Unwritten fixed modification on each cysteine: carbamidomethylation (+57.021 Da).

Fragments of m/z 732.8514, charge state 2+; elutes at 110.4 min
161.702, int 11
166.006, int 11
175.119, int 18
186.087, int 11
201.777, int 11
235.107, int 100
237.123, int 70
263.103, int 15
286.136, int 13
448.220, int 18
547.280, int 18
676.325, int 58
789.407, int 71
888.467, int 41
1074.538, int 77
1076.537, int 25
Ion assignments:
mz,ion
175.119,y(1)
186.087,QG internal
235.107,a(2)
263.103,b(2)
448.220,y(4)
547.280,y(5)
676.325,y(6)
789.407,y(7)
888.467,y(8)
1074.538,y(10)
First choice: DFQGEVIEVSGER
ID confidence: confident, 99%
Also possible: none
Modifications: none
Molecular formula: C62H97N17O24
Explained intensity: 75%
Cleavages seen: 8 of 12
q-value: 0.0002

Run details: The protein sample was treated with trypsin for digestion. Acquisition instrument: Q Exactive.